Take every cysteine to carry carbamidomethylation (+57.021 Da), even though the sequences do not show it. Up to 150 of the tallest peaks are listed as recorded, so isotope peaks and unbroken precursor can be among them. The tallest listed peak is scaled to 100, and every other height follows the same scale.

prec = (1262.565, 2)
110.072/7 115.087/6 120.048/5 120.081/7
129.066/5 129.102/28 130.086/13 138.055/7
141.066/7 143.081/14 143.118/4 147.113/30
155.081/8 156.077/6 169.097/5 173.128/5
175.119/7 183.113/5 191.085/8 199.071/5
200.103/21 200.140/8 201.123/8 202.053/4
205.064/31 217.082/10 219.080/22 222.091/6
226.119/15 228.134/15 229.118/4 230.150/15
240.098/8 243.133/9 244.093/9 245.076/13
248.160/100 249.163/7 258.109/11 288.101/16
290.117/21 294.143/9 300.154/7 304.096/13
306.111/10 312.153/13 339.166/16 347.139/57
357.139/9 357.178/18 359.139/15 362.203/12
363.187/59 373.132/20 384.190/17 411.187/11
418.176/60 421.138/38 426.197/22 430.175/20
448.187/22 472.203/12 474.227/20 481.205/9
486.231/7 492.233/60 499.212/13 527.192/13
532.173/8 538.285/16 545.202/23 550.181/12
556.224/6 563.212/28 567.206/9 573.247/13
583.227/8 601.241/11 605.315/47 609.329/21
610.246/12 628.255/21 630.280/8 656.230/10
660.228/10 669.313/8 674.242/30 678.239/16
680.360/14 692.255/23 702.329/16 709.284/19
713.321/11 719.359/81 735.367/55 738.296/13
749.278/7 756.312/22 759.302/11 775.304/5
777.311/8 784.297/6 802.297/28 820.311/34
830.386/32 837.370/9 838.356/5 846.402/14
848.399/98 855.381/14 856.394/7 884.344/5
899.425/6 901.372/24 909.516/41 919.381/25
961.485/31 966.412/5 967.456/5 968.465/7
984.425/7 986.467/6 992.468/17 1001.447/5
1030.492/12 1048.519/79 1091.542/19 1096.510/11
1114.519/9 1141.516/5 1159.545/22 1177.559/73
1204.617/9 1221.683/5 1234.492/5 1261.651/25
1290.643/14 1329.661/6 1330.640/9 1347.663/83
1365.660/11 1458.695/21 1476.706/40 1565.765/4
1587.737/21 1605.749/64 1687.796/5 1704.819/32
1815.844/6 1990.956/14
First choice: AAM[+15.9949]GTDEQVEEGIESIENLEDTK, 0.99
PTMs: oxidation on M3; Molecular formula: C102H166N26O46S; Calculated mass: 2523.1170 Da; Share of listed intensity explained: 68%; Bond coverage: 21 of 22; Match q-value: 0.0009; Protein: DNA replication licensing factor MCM2 (LOC118277869, A0A2H1WC07); Location: 134-156; Species: Spodoptera frugiperda; Order not fixed by the main ion series: none
Annotation:
ion	m/z
y2	248.160
y7	848.399
y12	1347.663
y6	719.359
y9	1048.519
y10	1177.559
y14	1605.749
y4	492.233
y3	363.187
b4	347.139
y5	605.315
y13	1476.706
internal-M[+15.9949]GTD	421.138
b8	820.311
y15	1704.819
y7-H2O	830.386
y8	961.485
internal-M[+15.9949]G	205.064
y1	147.113
b7-H2O	674.242
b8-H2O	802.297
y1-H2O	129.102
b6	563.212
b9	919.381
b9-H2O	901.372
b7	692.255
b6-H2O	545.202
internal-AM[+15.9949]	219.080
b5	448.187
b8-CH4SO	756.312
y10-H2O	1159.545
b7-CH4SO	628.255
y13-H2O	1458.695
y14-H2O	1587.737
b3	290.117
b5-H2O	430.175
internal-DEQ	373.132
internal-EQV	357.178
b5-CH4SO	384.190
internal-EQV-H2O	339.166
internal-M[+15.9949]GT-H2O	288.101
y6-NH3	702.329
b3-CH4SO	226.119
internal-QV	228.134
y2-H2O	230.150
b2	143.081
y11	1290.643
b9-CH4SO	855.381
y1-NH3	130.086
internal-DE	245.076
b6-CH4SO	499.212
internal-DEQV	472.203
internal-EQ	258.109
internal-TD	217.082
internal-M[+15.9949]GT	306.111
y12-NH3	1330.640
internal-EN	244.093
internal-IE	243.133
internal-EQ-H2O	240.098
internal-SI	201.123
internal-QV-CO	200.140
internal-AM[+15.9949]-CO	191.085
y2 iso1	249.163
internal-EGI	300.154
b10-CH4SO	984.425
y16-NH3	1815.844
y12-H2O	1329.661
a2	115.087
internal-TD-H2O	199.071
internal-SI-H2O	183.113
b12	1234.492
internal-SI-CO	173.128
y15-NH3	1687.796
internal-VE	229.118

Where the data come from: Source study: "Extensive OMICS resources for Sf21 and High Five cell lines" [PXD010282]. Species in the dataset: Spodoptera frugiperda and Trichoplusia ni. Conditions of this sample: strain: Sf21; material: cells; extract: tryptic peptides, high pH reversed-phase prefractionated; method: MaxQuant Andromeda peak list, HCD FTMS. Digestion was done with trypsin. Charge deconvolution was applied to those fragments whose charge was readable.